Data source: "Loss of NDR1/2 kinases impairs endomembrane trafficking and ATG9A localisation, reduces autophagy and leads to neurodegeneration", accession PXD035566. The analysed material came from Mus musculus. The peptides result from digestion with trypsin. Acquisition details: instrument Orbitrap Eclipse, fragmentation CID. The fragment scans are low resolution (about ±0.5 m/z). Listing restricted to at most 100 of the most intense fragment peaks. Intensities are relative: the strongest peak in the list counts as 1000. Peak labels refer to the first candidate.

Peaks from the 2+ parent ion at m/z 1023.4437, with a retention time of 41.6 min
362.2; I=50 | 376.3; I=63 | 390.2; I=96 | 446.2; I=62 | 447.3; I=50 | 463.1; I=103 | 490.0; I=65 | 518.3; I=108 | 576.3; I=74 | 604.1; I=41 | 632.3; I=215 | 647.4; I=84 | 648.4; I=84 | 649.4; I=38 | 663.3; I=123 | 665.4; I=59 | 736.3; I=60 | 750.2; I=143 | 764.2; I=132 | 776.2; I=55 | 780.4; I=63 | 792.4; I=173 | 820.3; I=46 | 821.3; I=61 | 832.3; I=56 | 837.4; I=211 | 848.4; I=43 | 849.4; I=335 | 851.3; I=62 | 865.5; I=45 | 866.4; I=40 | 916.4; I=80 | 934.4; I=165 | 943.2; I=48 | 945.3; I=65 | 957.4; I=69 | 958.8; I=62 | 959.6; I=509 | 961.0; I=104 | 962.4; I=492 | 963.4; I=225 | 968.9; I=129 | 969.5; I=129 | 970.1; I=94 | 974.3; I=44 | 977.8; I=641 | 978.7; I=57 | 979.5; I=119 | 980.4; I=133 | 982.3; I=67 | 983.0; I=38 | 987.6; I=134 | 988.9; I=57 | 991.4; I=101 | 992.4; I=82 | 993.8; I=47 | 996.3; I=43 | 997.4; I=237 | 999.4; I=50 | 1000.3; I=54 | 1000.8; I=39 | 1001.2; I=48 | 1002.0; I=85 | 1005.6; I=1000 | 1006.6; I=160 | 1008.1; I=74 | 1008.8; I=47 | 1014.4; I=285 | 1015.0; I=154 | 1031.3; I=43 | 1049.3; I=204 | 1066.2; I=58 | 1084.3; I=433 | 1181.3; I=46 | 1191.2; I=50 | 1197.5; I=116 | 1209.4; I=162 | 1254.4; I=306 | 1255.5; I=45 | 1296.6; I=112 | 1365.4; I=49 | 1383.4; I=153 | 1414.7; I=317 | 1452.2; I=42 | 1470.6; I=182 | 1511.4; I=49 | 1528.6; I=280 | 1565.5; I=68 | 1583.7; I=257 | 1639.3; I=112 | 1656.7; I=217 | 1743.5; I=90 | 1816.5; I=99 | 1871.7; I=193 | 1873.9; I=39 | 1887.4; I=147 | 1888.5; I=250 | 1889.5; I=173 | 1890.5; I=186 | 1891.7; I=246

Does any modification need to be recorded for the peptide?
Yes, it bears a TMT 6/10/11-plex tag on the N-terminus, carbamidomethylation on C1, carbamidomethylation on C4, carbamidomethylation on C8 and carbamidomethylation on C13.

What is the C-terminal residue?
The residue is arginine (R).

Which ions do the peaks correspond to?
  463.1 y3 +C[Carbamidomethyl]QR
  576.3 y4 +L
  663.3 y5 +S
  750.2 y6 +S
  837.4 y7 +S
  997.4 y8 +C[Carbamidomethyl]
  1084.3 y9 +S
  1197.5 y10 +L
  1254.4 y11 +G
  1414.7 y12 +C[Carbamidomethyl]
  1528.6 y13 +N
  1656.7 y14 +Q
  390.2 b1 +[TMT6plex]-C[Carbamidomethyl]
  518.3 b2 +Q
  632.3 b3 +N
  792.4 b4 +C[Carbamidomethyl]
  849.4 b5 +G
  962.4 b6 +L
  1209.4 b8 +SC[Carbamidomethyl]
  1296.6 b9 +S
  1383.4 b10 +S
  1470.6 b11 +S
  1583.7 b12 +L
  1743.5 b13 +C[Carbamidomethyl]
  1871.7 b14 +Q
  979.5 y8-H2O
  980.4 y8-NH3
  832.3 b5-NH3
  945.3 b6-NH3
  1031.3 b7-H2O
  1365.4 b10-H2O
  1565.5 b12-H2O
  362.2 a1
  821.3 a5
  934.4 a6
  1014.4 p-H2O++
  963.4 b6 isotope
  1255.5 y11 isotope

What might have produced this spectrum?
[TMT6plex]-C[Carbamidomethyl]QNC[Carbamidomethyl]GLSC[Carbamidomethyl]SSSLC[Carbamidomethyl]QR
Confidence: very strong

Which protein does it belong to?
Spermatogenesis-associated protein 2 (Spata2, Q8K004), residues 377 to 391; the same sequence is also encoded elsewhere (other genes: 1).

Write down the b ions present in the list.
b1, b2, b3, b4, b5, b6, b8, b9, b10, b11, b12, b13 and b14.